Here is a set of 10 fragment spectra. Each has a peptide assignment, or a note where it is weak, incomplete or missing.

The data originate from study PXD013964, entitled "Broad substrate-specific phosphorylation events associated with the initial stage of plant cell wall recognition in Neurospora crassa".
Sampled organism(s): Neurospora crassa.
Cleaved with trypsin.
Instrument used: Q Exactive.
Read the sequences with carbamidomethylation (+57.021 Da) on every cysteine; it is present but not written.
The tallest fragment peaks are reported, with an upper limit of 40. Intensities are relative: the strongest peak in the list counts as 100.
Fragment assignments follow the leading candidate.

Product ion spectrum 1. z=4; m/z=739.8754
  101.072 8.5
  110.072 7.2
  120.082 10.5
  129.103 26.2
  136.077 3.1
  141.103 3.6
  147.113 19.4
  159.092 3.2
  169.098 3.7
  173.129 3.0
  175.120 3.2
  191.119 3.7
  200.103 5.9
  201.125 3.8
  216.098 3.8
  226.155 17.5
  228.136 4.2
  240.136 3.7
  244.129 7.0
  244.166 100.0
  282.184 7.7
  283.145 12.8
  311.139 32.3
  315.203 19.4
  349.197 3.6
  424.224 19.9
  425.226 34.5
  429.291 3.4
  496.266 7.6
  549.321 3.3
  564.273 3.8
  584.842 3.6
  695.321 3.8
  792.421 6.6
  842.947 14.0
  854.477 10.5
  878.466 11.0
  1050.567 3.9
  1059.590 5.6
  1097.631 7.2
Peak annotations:
mz,ion
147.113,y1+
244.166,y2+
315.203,y3+
1097.631,y11+
549.321,y11++
584.842,y12++
792.421,y16++
842.947,y17++
878.466,y18++
201.125,b2+
129.103,y1-H2O+
226.155,y2-H2O+
854.477,y9-H2O+
282.184,b3-H2O+
173.129,a2+
141.103,AP-CO internal
169.098,AP internal
200.103,AQ internal
216.098,NT internal
228.136,VQ internal
240.136,AAP internal
244.129,KD internal
101.072,Imm-Q
159.092,Imm-W
Proposed peptide: ISVQWGGESGAQATANTEAPKKDTAAAAPK as its M+1 isotope (85%)
Mods: none
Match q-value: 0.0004
From protein: fumarate reductase (NADH) (NCU02580, Q7SHN7)
Precursor neutral mass: 2955.472 Da (M+1 peak)
Order not fixed by the main ion series: I1-S2, V3-Q12, A15-E18, P20-A27

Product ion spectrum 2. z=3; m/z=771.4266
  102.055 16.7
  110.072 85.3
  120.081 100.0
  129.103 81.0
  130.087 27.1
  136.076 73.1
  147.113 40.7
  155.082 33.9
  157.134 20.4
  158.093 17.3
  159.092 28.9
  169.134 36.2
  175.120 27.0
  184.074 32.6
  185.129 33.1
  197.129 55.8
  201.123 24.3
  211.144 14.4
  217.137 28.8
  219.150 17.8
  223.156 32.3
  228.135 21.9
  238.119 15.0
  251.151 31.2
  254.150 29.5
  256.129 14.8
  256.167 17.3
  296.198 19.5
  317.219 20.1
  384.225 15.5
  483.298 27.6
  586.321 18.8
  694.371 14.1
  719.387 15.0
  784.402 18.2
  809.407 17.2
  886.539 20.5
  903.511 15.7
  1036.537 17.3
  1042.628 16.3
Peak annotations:
mz,ion
147.113,y1+
317.219,y3+
809.407,y7+
1036.537,y10+
185.129,b2+
129.103,y1-H2O+
130.087,y1-NH3+
157.134,a2+
228.135,AGV internal
238.119,PGT-H2O internal
254.150,GVP internal
256.129,PGT internal
256.167,AIA internal
296.198,VPV internal
102.055,Imm-E
120.081,Imm-F
Proposed peptide: LAIAAGVPVVPGTEGAVDTFEAVK as its M+1 isotope (85%)
Mods: none
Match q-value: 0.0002
From protein: Pyruvate carboxylase (suc, Q7SHV6)
Precursor neutral mass: 2311.258 Da (M+1 peak)
Order not fixed by the main ion series: L1-A2, I3-E14, G15-V17, D18-E21, A22-V23

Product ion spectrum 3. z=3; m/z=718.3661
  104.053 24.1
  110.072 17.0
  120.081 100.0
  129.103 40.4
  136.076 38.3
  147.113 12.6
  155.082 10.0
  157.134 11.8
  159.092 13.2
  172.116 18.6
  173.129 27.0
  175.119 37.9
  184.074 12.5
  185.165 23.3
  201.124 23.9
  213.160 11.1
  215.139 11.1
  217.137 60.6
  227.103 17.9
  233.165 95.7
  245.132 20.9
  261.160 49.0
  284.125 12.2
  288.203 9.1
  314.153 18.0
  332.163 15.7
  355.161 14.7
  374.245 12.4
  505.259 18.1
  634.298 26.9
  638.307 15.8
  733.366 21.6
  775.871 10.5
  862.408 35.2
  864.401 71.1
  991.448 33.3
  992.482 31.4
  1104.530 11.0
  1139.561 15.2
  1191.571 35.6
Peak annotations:
mz,ion
175.119,y1+
638.307,y4+
864.401,y6+
992.482,y7+
1139.561,y8+
775.871,y12++
261.160,b2+
374.245,b3+
233.165,a2+
155.082,GP internal
185.165,LV-CO internal
213.160,LV internal
227.103,PE internal
284.125,EGP internal
355.161,PEQ internal
120.081,Imm-F
136.076,Imm-Y
159.092,Imm-W
Proposed peptide: FILVEGPEQFKPEYWNR as its M+1 isotope (99%)
Mods: none
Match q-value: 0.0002
From protein: Cell division control protein 73 C-terminal domain-containing protein (NCU16790, V5IND2)
Precursor neutral mass: 2152.076 Da (M+1 peak)
Order not fixed by the main ion series: F1-I2, V4-E5, G6-Q9, P12-E13, Y14-N16

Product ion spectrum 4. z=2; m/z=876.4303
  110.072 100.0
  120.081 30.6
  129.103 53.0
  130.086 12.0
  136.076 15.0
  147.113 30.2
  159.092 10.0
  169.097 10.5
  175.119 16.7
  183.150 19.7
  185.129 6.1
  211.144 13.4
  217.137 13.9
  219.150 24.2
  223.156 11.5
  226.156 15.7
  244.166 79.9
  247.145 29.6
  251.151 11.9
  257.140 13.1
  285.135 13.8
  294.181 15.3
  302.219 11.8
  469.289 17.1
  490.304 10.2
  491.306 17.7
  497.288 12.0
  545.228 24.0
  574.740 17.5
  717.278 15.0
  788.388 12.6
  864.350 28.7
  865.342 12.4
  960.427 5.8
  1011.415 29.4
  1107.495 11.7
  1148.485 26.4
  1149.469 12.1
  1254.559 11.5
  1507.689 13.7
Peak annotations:
mz,ion
147.113,y1+
244.166,y2+
788.388,y7+
960.427,y9+
1107.495,y10+
1254.559,y11+
247.145,b2+
497.288,b4+
1507.689,b13+
129.103,y1-H2O+
130.086,y1-NH3+
226.156,y2-H2O+
219.150,a2+
469.289,a4+
223.156,IH-CO internal
251.151,IH internal
257.140,HF-CO internal
285.135,HF internal
110.072,Imm-H
120.081,Imm-F
Proposed peptide: VFIHFFGDGRDTDPK as its M+1 isotope (99%)
Mods: none
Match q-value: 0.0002
From protein: 2,3-bisphosphoglycerate-independent phosphoglycerate mutase (emp-6, Q7S5B2)
Precursor neutral mass: 1750.846 Da (M+1 peak)
Order not fixed by the main ion series: V1-F2, I3-H4, G7-D8, G9-D13

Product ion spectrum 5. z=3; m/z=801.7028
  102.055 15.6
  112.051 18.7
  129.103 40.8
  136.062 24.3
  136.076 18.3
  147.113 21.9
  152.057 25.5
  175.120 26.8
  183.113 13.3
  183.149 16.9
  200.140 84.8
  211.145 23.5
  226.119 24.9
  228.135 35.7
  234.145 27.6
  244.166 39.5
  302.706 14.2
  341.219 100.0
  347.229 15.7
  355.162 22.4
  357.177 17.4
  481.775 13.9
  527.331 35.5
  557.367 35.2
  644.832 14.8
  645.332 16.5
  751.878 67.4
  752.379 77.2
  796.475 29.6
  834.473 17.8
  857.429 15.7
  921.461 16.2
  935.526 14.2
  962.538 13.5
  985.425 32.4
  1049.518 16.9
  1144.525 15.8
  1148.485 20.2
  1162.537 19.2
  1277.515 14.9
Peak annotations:
mz,ion
147.113,y1+
234.145,y2+
347.229,y3+
557.367,y5+
834.473,y8+
935.526,y9+
200.140,b2+
129.103,y1-H2O+
183.113,b2-NH3+
1148.485,b11-H2O+
102.055,Imm-E
136.076,Imm-Y
Proposed peptide: KAT(+79.97)VGQNNGSEDGETGGYPIISK as its M+1 isotope (45%) / KATVGQNNGS(+79.97)EDGETGGYPIISK as its M+1 isotope (40%)
From protein: choline-phosphate cytidylyltransferase (NCU03880, Q7RXH0)
Precursor neutral mass: 2402.087 Da (M+1 peak)

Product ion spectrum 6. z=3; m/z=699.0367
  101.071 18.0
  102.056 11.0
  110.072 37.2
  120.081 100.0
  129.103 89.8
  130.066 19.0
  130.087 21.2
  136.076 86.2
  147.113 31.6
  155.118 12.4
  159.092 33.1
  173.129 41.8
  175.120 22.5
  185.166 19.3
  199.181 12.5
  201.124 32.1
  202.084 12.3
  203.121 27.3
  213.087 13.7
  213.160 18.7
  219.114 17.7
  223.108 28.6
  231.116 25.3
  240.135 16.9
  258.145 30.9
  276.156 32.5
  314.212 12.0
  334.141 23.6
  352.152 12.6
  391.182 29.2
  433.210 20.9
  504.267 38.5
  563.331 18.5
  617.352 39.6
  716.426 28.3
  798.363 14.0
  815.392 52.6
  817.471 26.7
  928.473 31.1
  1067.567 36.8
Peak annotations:
mz,ion
147.113,y1+
276.156,y2+
391.182,y3+
504.267,y4+
617.352,y5+
716.426,y6+
817.471,y7+
1067.567,y9+
815.392,b7+
928.473,b8+
129.103,y1-H2O+
130.087,y1-NH3+
258.145,y2-H2O+
130.066,y2-NH3++
798.363,b7-NH3+
173.129,TV-CO internal
185.166,IV-CO internal
201.124,TV internal
202.084,SN internal
213.160,IV internal
334.141,SYT-H2O internal
352.152,SYT internal
102.056,Imm-E
136.076,Imm-Y
Proposed peptide: LKENESNIVSYTVLLDEK as its M+1 isotope (99%)
Mods: none
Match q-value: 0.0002
From protein: HMA domain-containing protein (NCU03368, Q1K4Z9)
Precursor neutral mass: 2094.088 Da (M+1 peak)
Order not fixed by the main ion series: L1-N7, S10-Y11

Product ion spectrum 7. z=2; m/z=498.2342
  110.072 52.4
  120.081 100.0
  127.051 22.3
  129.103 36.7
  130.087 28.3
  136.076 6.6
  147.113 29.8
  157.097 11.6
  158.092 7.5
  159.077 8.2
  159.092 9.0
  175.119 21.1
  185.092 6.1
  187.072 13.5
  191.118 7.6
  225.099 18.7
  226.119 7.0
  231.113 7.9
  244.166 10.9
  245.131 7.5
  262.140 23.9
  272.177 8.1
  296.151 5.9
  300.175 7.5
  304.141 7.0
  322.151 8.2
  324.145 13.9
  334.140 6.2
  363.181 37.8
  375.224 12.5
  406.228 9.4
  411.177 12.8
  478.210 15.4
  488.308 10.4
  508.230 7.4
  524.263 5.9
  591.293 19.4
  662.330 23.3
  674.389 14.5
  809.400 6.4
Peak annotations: nothing assigned
Proposed peptide: unknown
Precursor neutral mass: 994.454 Da

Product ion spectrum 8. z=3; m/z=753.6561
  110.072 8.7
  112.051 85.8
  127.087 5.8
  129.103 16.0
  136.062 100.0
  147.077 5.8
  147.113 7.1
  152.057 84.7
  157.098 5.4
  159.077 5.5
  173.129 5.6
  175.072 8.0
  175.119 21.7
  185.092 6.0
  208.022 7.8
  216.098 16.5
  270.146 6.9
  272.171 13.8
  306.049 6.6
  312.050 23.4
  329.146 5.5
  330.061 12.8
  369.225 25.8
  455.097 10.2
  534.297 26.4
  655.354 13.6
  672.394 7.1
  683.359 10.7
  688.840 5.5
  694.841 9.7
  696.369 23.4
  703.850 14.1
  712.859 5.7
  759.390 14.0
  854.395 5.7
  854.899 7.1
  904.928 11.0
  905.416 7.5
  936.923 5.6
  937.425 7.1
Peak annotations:
mz,ion
175.119,y1+
272.171,y2+
369.225,y3+
175.072,b2+
759.390,y7-H3PO4+
936.923,y17-H3PO4++
270.146,b3-H2O+
147.077,a2+
110.072,Imm-H
937.425,y17-H3PO4++ M+1
Proposed peptide: SSITGYGREDM(+15.99)STPSHS(+79.97)PPR as its M+1 isotope (55%) / SSITGYGREDM(+15.99)STPS(+79.97)HSPPR as its M+1 isotope (15%)
Precursor neutral mass: 2257.946 Da (M+1 peak)

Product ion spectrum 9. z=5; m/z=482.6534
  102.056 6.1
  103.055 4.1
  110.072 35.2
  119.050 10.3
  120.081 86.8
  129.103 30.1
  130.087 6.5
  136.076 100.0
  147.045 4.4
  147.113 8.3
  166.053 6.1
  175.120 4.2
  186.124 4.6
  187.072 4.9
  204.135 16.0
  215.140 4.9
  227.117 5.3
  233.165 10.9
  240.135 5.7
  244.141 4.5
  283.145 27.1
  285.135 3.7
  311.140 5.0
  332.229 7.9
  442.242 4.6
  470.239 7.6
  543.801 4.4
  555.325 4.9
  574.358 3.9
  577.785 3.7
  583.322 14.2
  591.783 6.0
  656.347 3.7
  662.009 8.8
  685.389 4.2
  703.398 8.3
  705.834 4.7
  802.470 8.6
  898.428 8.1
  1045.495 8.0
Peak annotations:
mz,ion
147.113,y1+
204.135,y2+
332.229,y3+
574.358,y5+
703.398,y6+
802.470,y7+
543.801,y9++
662.009,y17+++
311.140,b2+
129.103,y1-H2O+
130.087,y1-NH3+
186.124,y2-H2O+
685.389,y6-H2O+
283.145,a2+
187.072,GE internal
244.141,SR internal
285.135,FH internal
470.239,SRPE internal
102.056,Imm-E
110.072,Imm-H
120.081,Imm-F
136.076,Imm-Y
Proposed peptide: YFLSRPEIGEEFHVELEKGK as its M+2 isotope (90%)
Mods: none
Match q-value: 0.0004
From protein: Pyruvate carboxylase (suc, Q7SHV6)
Precursor neutral mass: 2408.231 Da (M+2 peak)
Order not fixed by the main ion series: Y1-F2, S4-E11, F12-H13, L16-E17

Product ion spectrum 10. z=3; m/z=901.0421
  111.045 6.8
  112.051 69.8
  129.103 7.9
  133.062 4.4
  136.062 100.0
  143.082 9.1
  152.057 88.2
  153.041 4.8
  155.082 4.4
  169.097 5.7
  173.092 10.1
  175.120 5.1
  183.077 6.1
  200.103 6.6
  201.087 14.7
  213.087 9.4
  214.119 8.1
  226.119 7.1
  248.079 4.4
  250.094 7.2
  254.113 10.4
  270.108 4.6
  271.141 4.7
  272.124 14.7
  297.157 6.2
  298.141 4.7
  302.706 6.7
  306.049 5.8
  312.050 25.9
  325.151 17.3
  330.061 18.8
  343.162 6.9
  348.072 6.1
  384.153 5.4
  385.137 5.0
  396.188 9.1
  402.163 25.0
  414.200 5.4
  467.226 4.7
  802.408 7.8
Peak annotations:
mz,ion
133.062,y1+
402.163,y4+
201.087,b2+
272.124,b3+
343.162,b4+
414.200,b5+
384.153,y4-H2O+
385.137,y4-NH3+
183.077,b2-H2O+
254.113,b3-H2O+
325.151,b4-H2O+
396.188,b5-H2O+
467.226,b6-H2O+
173.092,a2+
214.119,AAA internal
270.108,PDG internal
271.141,AAQ internal
Proposed peptide: EAAAAAQAGTPTTSHS(+79.97)HQEIN(+0.98)GSPDGN as its M+1 isotope (50%)
Precursor neutral mass: 2700.104 Da (M+1 peak)